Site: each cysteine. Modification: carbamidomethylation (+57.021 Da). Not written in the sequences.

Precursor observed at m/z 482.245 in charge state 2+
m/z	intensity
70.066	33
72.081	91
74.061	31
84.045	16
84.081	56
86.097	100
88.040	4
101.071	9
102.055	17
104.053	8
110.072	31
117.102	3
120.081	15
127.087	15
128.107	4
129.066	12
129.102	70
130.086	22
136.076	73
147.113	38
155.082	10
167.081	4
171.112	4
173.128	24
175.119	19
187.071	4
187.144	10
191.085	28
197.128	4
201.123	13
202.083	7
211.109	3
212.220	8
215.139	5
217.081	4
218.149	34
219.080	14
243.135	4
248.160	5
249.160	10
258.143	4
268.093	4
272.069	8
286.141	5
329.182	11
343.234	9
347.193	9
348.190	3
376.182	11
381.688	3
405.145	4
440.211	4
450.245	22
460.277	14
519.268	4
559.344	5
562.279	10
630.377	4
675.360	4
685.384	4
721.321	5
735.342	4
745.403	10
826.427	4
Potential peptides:
1) M(+15.99)ADAVIEAK	confident
Elemental formula: C40H70N10O15S
Calculated monoisotopic mass: 962.4743 Da
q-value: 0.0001
Explained peaks:
70.066	33	unassigned
72.081	91	imm. V
74.061	31	unassigned
84.045	16	imm. E-H2O
84.081	56	imm. K-NH3
86.097	100	imm. L/I
88.040	4	imm. D
101.071	9	unassigned
102.055	17	imm. E
104.053	8	imm. M
110.072	31	unassigned
117.102	3	unassigned
120.081	15	unassigned
127.087	15	unassigned
128.107	4	unassigned
129.066	12	unassigned
129.102	70	y_1-H2O
130.086	22	y_1-NH3
136.076	73	unassigned
147.113	38	y_1
155.082	10	b_2-CH4SO
167.081	4	unassigned
171.112	4	unassigned
173.128	24	unassigned
175.119	19	unassigned
187.071	4	unassigned
187.144	10	unassigned
191.085	28	a_2
197.128	4	unassigned
201.123	13	y_2-NH3
202.083	7	unassigned
211.109	3	unassigned
212.220	8	unassigned
215.139	5	unassigned
217.081	4	unassigned
218.149	34	y_2
219.080	14	b_2
243.135	4	unassigned
248.160	5	unassigned
249.160	10	unassigned
258.143	4	unassigned
268.093	4	unassigned
272.069	8	unassigned
286.141	5	internal DAV
329.182	11	y_3-H2O
343.234	9	unassigned
347.193	9	y_3
348.190	3	unassigned
376.182	11	unassigned
381.688	3	unassigned
405.145	4	b_4
440.211	4	b_5-CH4SO
450.245	22	precursor-CH4SO++
460.277	14	y_4
519.268	4	unassigned
559.344	5	y_5
562.279	10	unassigned
630.377	4	y_6
675.360	4	unassigned
685.384	4	unassigned
721.321	5	unassigned
735.342	4	unassigned
745.403	10	y_7
826.427	4	unassigned

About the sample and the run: Experimental condition: organism: human gut metagenome; material: feces; clinical group: healthy; extract: protein fraction from sequential DNA/RNA/protein extraction, in-gel tryptic digest. Digestion was done with trypsin. Mass spectrometer used: Q Exactive HF.